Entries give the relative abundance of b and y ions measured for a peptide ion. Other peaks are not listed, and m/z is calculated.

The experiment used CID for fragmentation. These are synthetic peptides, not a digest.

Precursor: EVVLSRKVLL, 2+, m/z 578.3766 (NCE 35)
229.118|39 "b2"
245.186|21 "y2"
328.187|25 "b3"
342.706|7 "b6(2+)"
344.254|4 "y3"
358.245|4 "y6(2+)"
406.753|4 "b7(2+)"
414.787|25 "y7(2+)"
441.271|7 "b4"
456.287|64 "b8(2+)"
464.321|79 "y8(2+)"
472.349|11 "y4"
512.829|100 "b9(2+)"
513.855|79 "y9(2+)"
528.303|11 "b5"
628.450|14 "y5"
684.404|14 "b6"
715.482|75 "y6"
812.499|39 "b7"
828.567|75 "y7"
911.567|54 "b8"
927.635|54 "y8"
1024.651|7 "b9"

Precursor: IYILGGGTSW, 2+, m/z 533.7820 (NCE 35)
205.097|32 "y1"
277.155|12 "b2"
292.129|15 "y2"
390.239|40 "b3"
393.177|6 "y3"
450.198|27 "y4"
503.323|79 "b4"
507.220|17 "y5"
560.344|15 "b5"
564.241|100 "y6"
617.366|31 "b6"
674.387|19 "b7"
677.325|28 "y7"
775.435|14 "b8"
790.409|9 "y8"
862.467|43 "b9"
953.473|5 "y9"

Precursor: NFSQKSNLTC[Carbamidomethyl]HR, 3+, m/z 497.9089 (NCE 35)
175.119|2 "y1"
262.119|7 "b2"
287.132|2 "y4(2+)"
343.674|2 "y5(2+)"
444.211|3 "y7(2+)"
460.235|15 "b8(2+)"
472.209|7 "y3"
477.209|8 "b4"
508.259|2 "y8(2+)"
572.288|7 "y9(2+)"
573.256|9 "y4"
615.804|100 "y10(2+)"
659.304|1 "b11(2+)"
686.340|2 "y5"
689.338|8 "y11(2+)"
806.379|1 "b7"

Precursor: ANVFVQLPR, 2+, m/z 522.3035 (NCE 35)
175.119|2 "y1"
186.087|22 "b2"
257.161|5 "y4(2+)"
272.172|34 "y2"
285.156|31 "b3"
385.256|25 "y3"
429.763|16 "y7(2+)"
432.224|16 "b4"
486.785|6 "y8(2+)"
513.314|64 "y4"
531.293|12 "b5"
612.383|54 "y5"
659.351|13 "b6"
759.451|100 "y6"
772.435|23 "b7"
858.520|24 "y7"
869.488|1 "b8"

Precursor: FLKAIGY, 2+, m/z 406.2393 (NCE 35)
182.081|16 "y1"
239.103|26 "y2"
261.160|29 "b2"
352.187|2 "y3"
389.255|2 "b3"
423.224|2 "y4"
460.292|3 "b4"
551.319|100 "y5"
573.376|30 "b5"
630.397|21 "b6"
664.403|10 "y6"

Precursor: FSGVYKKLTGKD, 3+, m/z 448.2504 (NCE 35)
134.045|1 "y1"
235.108|14 "b2"
267.150|2 "y5(2+)"
292.129|3 "b3"
319.161|3 "y3"
331.198|5 "y6(2+)"
391.198|3 "b4"
395.245|2 "y7(2+)"
405.729|3 "b7(2+)"
420.209|12 "y4"
462.271|5 "b8(2+)"
476.777|18 "y8(2+)"
526.311|7 "y9(2+)"
533.293|9 "y5"
541.306|6 "b10(2+)"
554.261|1 "b5"
554.822|100 "y10(2+)"
598.338|69 "y11(2+)"
605.353|10 "b11(2+)"
661.388|3 "y6"
682.356|1 "b6"
789.483|1 "y7"
810.451|2 "b7"

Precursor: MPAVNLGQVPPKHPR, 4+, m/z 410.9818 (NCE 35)
136.589|1 "y2(2+)"
175.119|4 "y1"
205.119|1 "y3(2+)"
212.131|2 "y5(3+)"
229.101|3 "b2"
244.482|4 "y6(3+)"
272.172|4 "y2"
277.505|4 "y7(3+)"
300.138|6 "b3"
317.693|6 "y5(2+)"
320.191|7 "y8(3+)"
339.198|24 "y9(3+)"
366.219|100 "y6(2+)"
376.893|14 "y10(3+)"
399.206|33 "b4"
415.753|11 "y7(2+)"
447.930|3 "y12(3+)"
457.252|3 "b13(3+)"
471.609|12 "y13(3+)"
479.783|72 "y8(2+)"
489.603|2 "b14(3+)"
508.293|93 "y9(2+)"
513.249|62 "b5"
537.326|6 "y4"
564.835|22 "y10(2+)"
621.857|3 "y11(2+)"
626.333|9 "b6"
634.378|8 "y5"
671.391|1 "y12(2+)"
683.354|6 "b7"
685.374|1 "b13(2+)"
706.910|1 "y13(2+)"
731.431|3 "y6"
811.413|10 "b8"

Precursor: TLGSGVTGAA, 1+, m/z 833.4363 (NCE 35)
319.161|9 "y4"
475.251|9 "y6"
515.282|43 "b6"
562.283|20 "y7"
616.330|29 "b7"
619.305|89 "y8"
673.352|17 "b8"
744.389|100 "b9"

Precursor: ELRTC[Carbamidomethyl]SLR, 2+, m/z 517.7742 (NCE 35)
175.119|8 "y1"
288.203|3 "y2"
374.176|1 "b6(2+)"
375.235|4 "y3"
396.711|3 "y6(2+)"
399.235|3 "b3"
430.718|3 "b7(2+)"
453.253|100 "y7(2+)"
500.283|51 "b4"
535.266|6 "y4"
636.313|11 "y5"
660.313|2 "b5"
747.345|3 "b6"
860.429|11 "b7"
905.499|3 "y7"

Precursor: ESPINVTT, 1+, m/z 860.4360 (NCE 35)
427.219|1 "b4"
434.225|4 "y4"
541.262|6 "b5"
640.330|100 "b6"
644.361|68 "y6"
741.378|42 "b7"

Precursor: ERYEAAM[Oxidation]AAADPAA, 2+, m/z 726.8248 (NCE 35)
258.145|38 "y3"
286.151|2 "b2"
373.172|24 "y4"
444.209|7 "y5"
505.224|3 "b9(2+)"
515.246|7 "y6"
540.743|2 "b10(2+)"
578.257|5 "b4"
586.283|11 "y7"
598.256|9 "b11(2+)"
646.782|18 "b12(2+)"
649.294|8 "b5"
662.304|5 "y13(2+)"
682.301|54 "b13(2+)"
720.331|2 "b6"
804.356|5 "y9"
867.367|10 "b7"
875.393|3 "y10"
938.404|16 "b8"
1009.441|22 "b9"
1080.478|49 "b10"
1167.499|3 "y12"
1195.505|100 "b11"